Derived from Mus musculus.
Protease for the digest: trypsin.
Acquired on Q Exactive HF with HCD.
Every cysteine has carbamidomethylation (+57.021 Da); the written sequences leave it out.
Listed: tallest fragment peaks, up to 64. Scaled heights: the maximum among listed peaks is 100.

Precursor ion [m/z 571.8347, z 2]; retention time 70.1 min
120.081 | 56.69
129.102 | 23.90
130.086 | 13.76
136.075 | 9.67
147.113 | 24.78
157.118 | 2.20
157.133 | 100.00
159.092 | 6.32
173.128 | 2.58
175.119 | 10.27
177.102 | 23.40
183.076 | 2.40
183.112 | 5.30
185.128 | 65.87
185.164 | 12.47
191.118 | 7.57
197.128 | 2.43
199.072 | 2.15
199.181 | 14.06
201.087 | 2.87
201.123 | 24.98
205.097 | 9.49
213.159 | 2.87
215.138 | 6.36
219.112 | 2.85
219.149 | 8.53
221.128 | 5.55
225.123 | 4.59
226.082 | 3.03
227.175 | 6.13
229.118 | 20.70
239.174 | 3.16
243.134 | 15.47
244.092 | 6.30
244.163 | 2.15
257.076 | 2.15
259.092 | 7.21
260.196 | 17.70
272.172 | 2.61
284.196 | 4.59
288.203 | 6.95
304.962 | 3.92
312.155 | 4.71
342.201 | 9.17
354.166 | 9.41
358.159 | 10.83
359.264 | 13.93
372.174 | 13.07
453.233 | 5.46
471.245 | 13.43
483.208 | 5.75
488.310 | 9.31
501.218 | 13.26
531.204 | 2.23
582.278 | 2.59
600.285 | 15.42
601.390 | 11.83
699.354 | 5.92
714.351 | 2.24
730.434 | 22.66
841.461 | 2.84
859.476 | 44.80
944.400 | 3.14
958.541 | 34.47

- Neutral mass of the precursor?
  A neutral mass of 1141.655 Da follows from (m/z − 1.00728) × 2.

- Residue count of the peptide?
  10 residues in total.

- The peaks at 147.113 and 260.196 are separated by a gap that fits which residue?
  The two peaks differ by 113.083; this matches leucine or isoleucine (L/I), residue mass 113.084.

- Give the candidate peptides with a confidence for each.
  ALVEELEVLK
ID confidence: 99%
Next best: none found

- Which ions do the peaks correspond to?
  - a2, 157.133
- b2, 185.128
- y7, 859.476
- y8, 958.541
- int VE-CO, 201.123
- y1, 147.113
- y1-H2O, 129.102
- y6, 730.434
- int VE, 229.118
- y2, 260.196
- int EL, 243.134
- y3, 359.264
- y1-NH3, 130.086
- int LVEE, 471.245
- int EELE, 501.218
- int EEL, 372.174
- int LV-CO, 185.164
- y5, 601.390
- int VEE, 358.159
- int EEL-H2O, 354.166
- y4, 488.310
- int LVE, 342.201
- int EE, 259.092
- int EL-CO, 215.138
- int EL-H2O, 225.123
- b3, 284.196
- int LV, 213.159
- y7-H2O, 841.461

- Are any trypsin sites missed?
  None present.